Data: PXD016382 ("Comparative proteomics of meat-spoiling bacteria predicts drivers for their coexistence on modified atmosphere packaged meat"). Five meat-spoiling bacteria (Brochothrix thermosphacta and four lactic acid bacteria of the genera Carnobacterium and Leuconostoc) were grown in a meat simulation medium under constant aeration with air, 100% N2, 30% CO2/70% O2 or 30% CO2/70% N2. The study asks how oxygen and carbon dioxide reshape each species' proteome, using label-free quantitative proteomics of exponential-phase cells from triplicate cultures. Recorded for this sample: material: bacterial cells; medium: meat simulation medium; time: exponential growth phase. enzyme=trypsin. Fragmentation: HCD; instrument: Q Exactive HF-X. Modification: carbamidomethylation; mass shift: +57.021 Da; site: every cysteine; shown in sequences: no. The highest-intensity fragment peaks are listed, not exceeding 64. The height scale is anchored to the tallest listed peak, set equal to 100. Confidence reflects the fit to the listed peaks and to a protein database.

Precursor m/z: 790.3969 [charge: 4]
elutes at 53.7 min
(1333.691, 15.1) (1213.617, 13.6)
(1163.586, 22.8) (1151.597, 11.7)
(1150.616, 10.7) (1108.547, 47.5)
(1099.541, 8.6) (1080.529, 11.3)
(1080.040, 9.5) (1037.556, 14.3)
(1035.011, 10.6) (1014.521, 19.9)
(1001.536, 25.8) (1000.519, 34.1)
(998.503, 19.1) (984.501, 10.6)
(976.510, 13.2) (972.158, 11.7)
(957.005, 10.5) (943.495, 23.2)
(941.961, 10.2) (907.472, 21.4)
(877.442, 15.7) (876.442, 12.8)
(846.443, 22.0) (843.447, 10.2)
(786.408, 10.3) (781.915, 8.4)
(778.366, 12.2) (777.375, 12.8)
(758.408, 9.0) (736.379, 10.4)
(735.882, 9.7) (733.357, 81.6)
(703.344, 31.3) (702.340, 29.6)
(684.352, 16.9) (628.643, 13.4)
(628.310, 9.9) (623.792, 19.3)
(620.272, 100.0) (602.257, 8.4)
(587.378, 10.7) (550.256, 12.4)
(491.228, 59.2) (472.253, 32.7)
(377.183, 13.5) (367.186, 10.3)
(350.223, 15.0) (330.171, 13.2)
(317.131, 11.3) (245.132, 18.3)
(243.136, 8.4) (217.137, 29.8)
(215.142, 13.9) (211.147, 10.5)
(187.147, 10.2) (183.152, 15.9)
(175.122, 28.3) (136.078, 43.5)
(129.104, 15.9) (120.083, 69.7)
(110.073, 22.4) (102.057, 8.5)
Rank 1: FPTIKDENGEDVEITHGLYGPLLENSDR (0.99)
Monoisotopic mass: 3157.5204 Da
Bonds covered: 17 of 27
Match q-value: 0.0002
Source protein: Oligopeptidase F (pepF, A0A1D2KUE0)
Taxon: Brochothrix thermosphacta
Stretches of unproven order: F1-P2, T3-E10, E13-I14, S26-D27
Ion assignments: 620.27 y5; 733.36 y6; 120.08 F immonium; 491.23 y4; 1108.55 b20^2+; 136.08 Y immonium; 1000.52 y9; 472.25 y8^2+; 217.14 a2; 175.12 y1; 943.50 y8; 1163.59 y10; 110.07 H immonium; 846.44 y7; 907.47 y16^2+; 1014.52 y18^2+; 623.79 b11^2+; 998.50 b18^2+; 245.13 b2; 183.15 PL-CO internal; 1333.69 y12; 215.14 TI internal; 1213.62 b22^2+; 377.18 y3; 628.64 b17^3+ isotope; 972.16 y26^3+; 984.50 b9-H2O; 211.15 PL internal; 957.01 y17^2+; 736.38 y13^2+ isotope; 786.41 y14^2+; 367.19 y6^2+; 187.15 TI-CO internal; 941.96 b17^2+; 628.31 b17^3+; 735.88 y13^2+; 1080.04 b19^2+; 1099.54 b20-H2O^2+; 102.06 E immonium; 243.14 EI internal; 602.26 y5-H2O